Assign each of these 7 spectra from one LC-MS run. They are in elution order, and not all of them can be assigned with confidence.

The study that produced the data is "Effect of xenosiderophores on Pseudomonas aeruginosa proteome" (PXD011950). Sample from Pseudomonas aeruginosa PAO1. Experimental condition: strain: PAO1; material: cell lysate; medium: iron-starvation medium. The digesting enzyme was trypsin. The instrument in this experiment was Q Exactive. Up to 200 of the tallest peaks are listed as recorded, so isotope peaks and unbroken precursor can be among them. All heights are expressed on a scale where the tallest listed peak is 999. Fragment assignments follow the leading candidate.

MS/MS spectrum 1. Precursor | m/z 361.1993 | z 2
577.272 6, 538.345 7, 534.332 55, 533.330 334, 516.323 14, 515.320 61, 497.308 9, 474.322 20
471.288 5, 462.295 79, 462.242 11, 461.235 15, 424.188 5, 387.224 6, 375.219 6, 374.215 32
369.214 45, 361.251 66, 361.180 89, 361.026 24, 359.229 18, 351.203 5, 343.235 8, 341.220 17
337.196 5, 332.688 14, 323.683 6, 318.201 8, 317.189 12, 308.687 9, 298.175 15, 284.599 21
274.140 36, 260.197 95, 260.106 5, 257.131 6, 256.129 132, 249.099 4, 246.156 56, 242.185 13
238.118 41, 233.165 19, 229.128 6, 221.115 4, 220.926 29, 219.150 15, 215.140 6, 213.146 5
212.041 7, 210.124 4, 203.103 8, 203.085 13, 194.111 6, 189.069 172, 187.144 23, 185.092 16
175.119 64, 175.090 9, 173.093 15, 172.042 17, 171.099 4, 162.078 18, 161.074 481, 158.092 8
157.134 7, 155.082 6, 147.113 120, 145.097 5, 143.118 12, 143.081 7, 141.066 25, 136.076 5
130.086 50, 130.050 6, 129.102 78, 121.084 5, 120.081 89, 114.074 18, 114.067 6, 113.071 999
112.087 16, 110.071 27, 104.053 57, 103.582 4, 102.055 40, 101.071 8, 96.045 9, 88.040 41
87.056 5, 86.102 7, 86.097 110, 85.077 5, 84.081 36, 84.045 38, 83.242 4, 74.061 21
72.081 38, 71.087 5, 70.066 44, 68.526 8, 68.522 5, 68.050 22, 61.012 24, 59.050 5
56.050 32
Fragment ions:
| m/z | ion |
|---|---|
| 147.113 | y1 +K |
| 260.197 | y2 +I |
| 462.295 | y4 +TT |
| 533.330 | y5 +A |
| 332.688 | y6++ +M |
| 189.069 | b2 +GM |
| 260.106 | b3 +A |
| 129.102 | y1-H2O |
| 130.086 | y1-NH3 |
| 242.185 | y2-H2O |
| 343.235 | y3-H2O |
| 515.320 | y5-H2O |
| 323.683 | y6-H2O++ |
| 161.074 | a2 |
| 145.097 | int. AT-CO |
| 155.082 | int. AT-H2O |
| 173.093 | int. AT |
| 175.090 | int. MA-CO |
| 185.092 | int. TT-H2O |
| 187.144 | int. TI-CO |
| 203.085 | int. MA |
| 203.103 | int. TT |
| 215.140 | int. TI |
| 256.129 | int. ATT-H2O |
| 274.140 | int. ATT |
| 387.224 | int. ATTI |
| 74.061 | imm(T) |
| 84.081 | imm(K-NH3) |
| 86.097 | imm(L/I) |
| 104.053 | imm(M) |
| 162.078 | a2 iso1 |
| 257.131 | int. ATT-H2O iso1 |
| 516.323 | y5-H2O iso1 |
| 534.332 | y5 iso1 |
Best hit: GMATTIK [very high]
Organism: Pseudomonas aeruginosa; Observed mass: 720.384 Da

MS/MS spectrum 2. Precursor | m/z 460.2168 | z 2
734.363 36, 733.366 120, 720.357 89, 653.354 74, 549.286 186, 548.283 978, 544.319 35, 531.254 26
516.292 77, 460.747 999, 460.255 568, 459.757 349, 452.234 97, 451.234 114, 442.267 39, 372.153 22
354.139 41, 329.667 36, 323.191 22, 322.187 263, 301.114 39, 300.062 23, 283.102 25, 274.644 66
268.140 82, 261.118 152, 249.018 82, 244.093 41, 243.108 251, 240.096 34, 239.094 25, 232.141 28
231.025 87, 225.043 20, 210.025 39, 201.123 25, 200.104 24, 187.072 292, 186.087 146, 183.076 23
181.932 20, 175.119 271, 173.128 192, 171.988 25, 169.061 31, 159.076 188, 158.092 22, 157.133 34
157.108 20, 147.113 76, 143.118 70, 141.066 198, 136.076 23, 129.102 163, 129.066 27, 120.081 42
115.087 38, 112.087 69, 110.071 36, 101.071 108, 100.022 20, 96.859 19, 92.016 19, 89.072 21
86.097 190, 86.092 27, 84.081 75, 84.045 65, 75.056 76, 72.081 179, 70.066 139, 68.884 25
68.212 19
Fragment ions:
| m/z | ion |
|---|---|
| 175.119 | y1 +R |
| 322.187 | y2 +F |
| 451.234 | y3 +E |
| 548.283 | y4 +P |
| 274.644 | y4++ |
| 733.366 | y6 +GQ |
| 187.072 | b2 +AD |
| 244.093 | b3 +G |
| 372.153 | b4 +Q |
| 157.108 | y1-H2O |
| 158.092 | y1-NH3 |
| 531.254 | y4-NH3 |
| 329.667 | y5-H2O++ |
| 169.061 | b2-H2O |
| 354.139 | b4-H2O |
| 159.076 | a2 |
| 186.087 | int. GQ |
| 301.114 | int. DGQ |
| 70.066 | imm(P) |
| 84.045 | imm(E-H2O) |
| 101.071 | imm(Q) |
| 112.087 | imm(R-NH3) |
| 120.081 | imm(F) |
| 323.191 | y2 iso1 |
| 549.286 | y4 iso1 |
| 734.363 | y6 iso1 |
Best hit: ADGQPEFR [very high]
Organism: Pseudomonas aeruginosa; Observed mass: 918.419 Da

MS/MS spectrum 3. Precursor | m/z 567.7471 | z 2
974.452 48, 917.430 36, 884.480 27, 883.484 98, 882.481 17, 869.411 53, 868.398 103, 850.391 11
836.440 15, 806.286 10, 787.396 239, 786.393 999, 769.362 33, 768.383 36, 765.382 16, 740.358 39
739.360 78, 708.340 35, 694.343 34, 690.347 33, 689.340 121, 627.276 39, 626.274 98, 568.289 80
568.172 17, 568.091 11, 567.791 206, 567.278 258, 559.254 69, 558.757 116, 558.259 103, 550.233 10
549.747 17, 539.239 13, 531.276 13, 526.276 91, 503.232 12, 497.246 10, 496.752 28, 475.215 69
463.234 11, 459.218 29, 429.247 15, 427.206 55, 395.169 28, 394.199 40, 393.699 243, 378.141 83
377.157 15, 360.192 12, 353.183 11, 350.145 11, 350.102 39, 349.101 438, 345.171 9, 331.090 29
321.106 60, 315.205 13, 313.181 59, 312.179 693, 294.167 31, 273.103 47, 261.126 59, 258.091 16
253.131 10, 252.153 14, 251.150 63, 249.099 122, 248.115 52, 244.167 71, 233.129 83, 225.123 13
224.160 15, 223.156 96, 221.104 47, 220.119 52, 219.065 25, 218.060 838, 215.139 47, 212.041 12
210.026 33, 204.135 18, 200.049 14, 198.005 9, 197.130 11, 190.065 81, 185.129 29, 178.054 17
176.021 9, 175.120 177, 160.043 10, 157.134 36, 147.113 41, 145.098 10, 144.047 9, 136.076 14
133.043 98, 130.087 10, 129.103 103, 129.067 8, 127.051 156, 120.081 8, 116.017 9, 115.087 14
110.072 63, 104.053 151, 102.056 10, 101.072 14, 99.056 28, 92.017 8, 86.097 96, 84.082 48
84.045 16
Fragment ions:
| m/z | ion |
|---|---|
| 175.120 | y1 +R |
| 312.179 | y2 +H |
| 427.206 | y3 +D |
| 526.276 | y4 +V |
| 689.340 | y5 +Y |
| 345.171 | y5++ |
| 786.393 | y6 +P |
| 393.699 | y6++ |
| 917.430 | y7 +M |
| 459.218 | y7++ |
| 974.452 | y8 +G |
| 218.060 | b2 +C[Carbamidomethyl]G |
| 349.101 | b3 +M |
| 294.167 | y2-H2O |
| 768.383 | y6-H2O |
| 769.362 | y6-NH3 |
| 200.049 | b2-H2O |
| 331.090 | b3-H2O |
| 133.043 | a1 |
| 190.065 | a2 |
| 321.106 | a3 |
| 233.129 | int. PY-CO |
| 261.126 | int. PY |
| 360.192 | int. PYV |
| 104.053 | imm(M) |
| 110.072 | imm(H) |
| 136.076 | imm(Y) |
| 219.065 | b2 iso1 |
| 313.181 | y2 iso1 |
| 350.102 | b3 iso1 |
| 394.199 | y6++ iso1 |
| 690.347 | y5 iso1 |
| 787.396 | y6 iso1 |
Best hit: C[Carbamidomethyl]GMPYVDHR [very high]
Organism: Pseudomonas aeruginosa; Observed mass: 1133.480 Da

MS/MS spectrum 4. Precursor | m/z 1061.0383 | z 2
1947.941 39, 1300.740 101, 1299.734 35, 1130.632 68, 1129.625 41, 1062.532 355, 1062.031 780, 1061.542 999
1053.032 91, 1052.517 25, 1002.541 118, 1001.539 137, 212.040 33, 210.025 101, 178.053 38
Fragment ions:
| m/z | ion |
|---|---|
| 1001.539 | y9 |
| 1129.625 | y10 +K |
| 1299.734 | y12 +GI |
| 1052.517 | p-NH3++ |
| 1002.541 | y9 iso1 |
Best hit: FTENC[Carbamidomethyl]GIGIKPVSQEGTKR [low]
Observed mass: 2120.062 Da

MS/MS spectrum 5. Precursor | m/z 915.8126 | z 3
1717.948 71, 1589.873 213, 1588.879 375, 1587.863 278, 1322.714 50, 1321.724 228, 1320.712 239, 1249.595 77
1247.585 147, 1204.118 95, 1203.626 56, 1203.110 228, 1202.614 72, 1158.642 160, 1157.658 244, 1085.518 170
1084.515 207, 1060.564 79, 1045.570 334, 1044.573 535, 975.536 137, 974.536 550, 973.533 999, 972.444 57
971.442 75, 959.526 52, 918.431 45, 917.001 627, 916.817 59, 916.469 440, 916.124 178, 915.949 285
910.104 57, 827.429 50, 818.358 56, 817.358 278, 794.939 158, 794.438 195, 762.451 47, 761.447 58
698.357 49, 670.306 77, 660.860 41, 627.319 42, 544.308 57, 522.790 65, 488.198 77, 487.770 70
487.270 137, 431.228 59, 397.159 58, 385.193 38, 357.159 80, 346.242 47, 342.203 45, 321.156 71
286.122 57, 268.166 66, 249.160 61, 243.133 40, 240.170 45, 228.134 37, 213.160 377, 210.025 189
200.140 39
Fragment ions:
| m/z | ion |
|---|---|
| 346.242 | y3 +AKK |
| 761.447 | y7 |
| 973.533 | y9 +PD |
| 487.270 | y9++ |
| 1044.573 | y10 +A |
| 522.790 | y10++ |
| 1157.658 | y11 +I |
| 1320.712 | y12 +Y |
| 660.860 | y12++ |
| 1587.863 | y15 +PGI |
| 794.438 | y15++ |
| 1202.614 | y23++ |
| 213.160 | b2 +VL |
| 342.203 | b3 +E |
| 627.319 | b6 +PGM |
| 698.357 | b7 +A |
| 200.140 | int. AK |
| 243.133 | int. LE |
| 268.166 | int. PGI |
| 286.122 | int. PGM |
| 357.159 | int. PGMA |
| 431.228 | int. PGIY |
| 488.198 | int. PGMAM |
| 487.770 | y9++ iso1 |
| 762.451 | y7 iso1 |
| 794.939 | y15++ iso1 |
| 974.536 | y9 iso1 |
| 975.536 | y9 iso2 |
| 1045.570 | y10 iso1 |
| 1321.724 | y12 iso1 |
| 1588.879 | y15 iso1 |
| 1589.873 | y15 iso2 |
Best hit: VLEPGMAMTVEPGIYIAPDNTTVAKK [high]
Organism: Pseudomonas aeruginosa; Observed mass: 2744.416 Da

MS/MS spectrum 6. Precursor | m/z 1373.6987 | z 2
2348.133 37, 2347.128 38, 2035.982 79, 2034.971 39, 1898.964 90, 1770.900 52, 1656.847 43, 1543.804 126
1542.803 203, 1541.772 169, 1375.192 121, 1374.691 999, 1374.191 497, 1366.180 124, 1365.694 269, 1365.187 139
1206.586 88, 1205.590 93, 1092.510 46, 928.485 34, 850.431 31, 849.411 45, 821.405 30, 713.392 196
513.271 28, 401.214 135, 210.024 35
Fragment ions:
| m/z | ion |
|---|---|
| 401.214 | y3 +PER |
| 713.392 | y6 +ALQ |
| 1541.772 | y13 |
| 513.271 | b6 |
| 849.411 | b9 +QAH |
| 1092.510 | b11 +QD |
| 1205.590 | b12 +L |
| 1365.187 | p-NH3++ |
| 1206.586 | b12 iso1 |
| 1365.694 | p-NH3++ iso1 |
Best hit: EAALGAQAHQDLPFEQLVDALQPER [high]
Organism: Pseudomonas aeruginosa; Observed mass: 2745.383 Da

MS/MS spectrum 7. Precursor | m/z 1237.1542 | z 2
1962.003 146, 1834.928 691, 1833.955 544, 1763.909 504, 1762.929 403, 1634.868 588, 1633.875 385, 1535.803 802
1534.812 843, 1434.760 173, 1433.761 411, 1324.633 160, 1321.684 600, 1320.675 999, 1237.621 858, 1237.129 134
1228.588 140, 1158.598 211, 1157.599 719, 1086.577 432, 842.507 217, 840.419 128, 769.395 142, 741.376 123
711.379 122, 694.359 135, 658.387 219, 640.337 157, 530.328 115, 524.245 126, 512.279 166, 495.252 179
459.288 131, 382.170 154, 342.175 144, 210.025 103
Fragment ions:
| m/z | ion |
|---|---|
| 459.288 | y4 |
| 530.328 | y5 +A |
| 658.387 | y6 +Q |
| 842.507 | y8 +AL |
| 1086.577 | y10 +ED |
| 1320.675 | y12 +YA |
| 1433.761 | y13 +L |
| 1534.812 | y14 +T |
| 1633.875 | y15 +V |
| 1762.929 | y16 +E |
| 1833.955 | y17 +A |
| 1962.003 | y18 +Q |
| 512.279 | b6 |
| 640.337 | b7 +Q |
| 711.379 | b8 +A |
| 840.419 | b9 +E |
| 382.170 | b5-NH3 |
| 495.252 | b6-NH3 |
| 342.175 | int. GGNL |
| 1321.684 | y12 iso1 |
| 1434.760 | y13 iso1 |
| 1535.803 | y14 iso1 |
| 1634.868 | y15 iso1 |
Best hit: AVGGNLQAEVTLYAEDALQAQLAK [very high]
Organism: Pseudomonas aeruginosa; Observed mass: 2472.294 Da